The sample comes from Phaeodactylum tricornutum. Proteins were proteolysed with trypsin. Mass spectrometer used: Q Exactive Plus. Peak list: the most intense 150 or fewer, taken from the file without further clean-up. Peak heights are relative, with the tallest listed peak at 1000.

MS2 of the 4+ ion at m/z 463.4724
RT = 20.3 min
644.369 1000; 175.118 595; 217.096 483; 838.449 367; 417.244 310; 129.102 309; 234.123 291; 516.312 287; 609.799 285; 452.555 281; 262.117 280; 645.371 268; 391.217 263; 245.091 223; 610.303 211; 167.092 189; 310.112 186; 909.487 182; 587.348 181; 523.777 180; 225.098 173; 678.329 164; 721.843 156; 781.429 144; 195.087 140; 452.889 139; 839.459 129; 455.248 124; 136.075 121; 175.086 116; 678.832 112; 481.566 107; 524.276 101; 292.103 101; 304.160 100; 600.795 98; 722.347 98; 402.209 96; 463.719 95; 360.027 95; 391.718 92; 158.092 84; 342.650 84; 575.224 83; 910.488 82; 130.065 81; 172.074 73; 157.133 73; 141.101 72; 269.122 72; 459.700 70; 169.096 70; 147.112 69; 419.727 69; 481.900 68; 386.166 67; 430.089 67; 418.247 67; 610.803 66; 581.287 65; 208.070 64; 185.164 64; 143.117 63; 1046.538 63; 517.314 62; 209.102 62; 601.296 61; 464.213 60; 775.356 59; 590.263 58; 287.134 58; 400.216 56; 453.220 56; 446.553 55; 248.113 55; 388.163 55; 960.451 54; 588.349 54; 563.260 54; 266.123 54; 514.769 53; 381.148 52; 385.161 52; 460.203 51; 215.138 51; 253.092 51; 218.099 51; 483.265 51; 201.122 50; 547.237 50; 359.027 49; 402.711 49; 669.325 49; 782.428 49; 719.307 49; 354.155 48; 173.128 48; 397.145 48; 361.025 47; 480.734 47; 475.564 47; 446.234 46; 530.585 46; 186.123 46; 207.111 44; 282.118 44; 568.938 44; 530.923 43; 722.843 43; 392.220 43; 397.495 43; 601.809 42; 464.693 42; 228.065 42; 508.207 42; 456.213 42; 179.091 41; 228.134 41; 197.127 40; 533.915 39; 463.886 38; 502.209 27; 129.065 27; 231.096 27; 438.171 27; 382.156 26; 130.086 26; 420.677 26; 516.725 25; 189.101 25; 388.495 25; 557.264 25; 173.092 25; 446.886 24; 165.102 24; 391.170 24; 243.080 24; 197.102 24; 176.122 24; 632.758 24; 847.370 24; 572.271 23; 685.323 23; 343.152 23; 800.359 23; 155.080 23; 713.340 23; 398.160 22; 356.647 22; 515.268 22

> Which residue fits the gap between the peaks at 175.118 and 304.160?
Observed 129.042, residue mass 129.043, matched to glutamate (E).

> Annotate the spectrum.
* 175.118 = y1
* 304.160 = y2
* 417.244 = y3
* 516.312 = y4
* 587.348 = y5
* 644.369 = y6
* 781.429 = y7
* 391.217 = y7++
* 838.449 = y8
* 419.727 = y8++
* 909.487 = y9
* 455.248 = y9++
* 1046.538 = y10
* 523.777 = y10++
* 581.287 = y11++
* 609.799 = y12++
* 678.329 = y13++
* 452.555 = y13+++
* 721.843 = y14++
* 481.566 = y14+++
* 530.585 = y15+++
* 262.117 = b2
* 632.758 = b12++
* 158.092 = y1-NH3
* 287.134 = y2-NH3
* 400.216 = y3-NH3
* 514.769 = y10-H2O++
* 600.795 = y12-H2O++
* 669.325 = y13-H2O++
* 245.091 = b2-NH3
* 391.170 = b3-H2O
* 234.123 = a2
* 129.065 = internal AG
* 167.092 = internal HG-CO
* 195.087 = internal HG
* 197.102 = internal SH-CO
* 209.102 = internal HA
* 225.098 = internal SH
* 228.134 = internal GAV
* 253.092 = internal DH
* 266.123 = internal HAG
* 282.118 = internal SHG
* 310.112 = internal HGD
* 381.148 = internal GDHA
* 397.145 = internal SHGD
* 176.122 = y1 isotope
* 391.718 = y7++ isotope
* 392.220 = y7++ 2nd isotope
* 418.247 = y3 isotope
* 452.889 = y13+++ isotope
* 453.220 = y13+++ 2nd isotope
* 481.900 = y14+++ isotope
* 515.268 = y10-H2O++ isotope
* 517.314 = y4 isotope
* 524.276 = y10++ isotope
* 530.923 = y15+++ isotope
* 588.349 = y5 isotope
* 601.296 = y12-H2O++ isotope
* 610.303 = y12++ isotope
* 610.803 = y12++ 2nd isotope
* 645.371 = y6 isotope
* 678.832 = y13++ isotope
* 722.347 = y14++ isotope
* 722.843 = y14++ 2nd isotope
* 782.428 = y7 isotope
* 839.459 = y8 isotope
* 910.488 = y9 isotope

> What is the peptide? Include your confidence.
FNFSHGDHAGHGAVLER (very strong)

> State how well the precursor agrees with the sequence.
The m/z calculates to 463.4725, so the error is -0.2 ppm.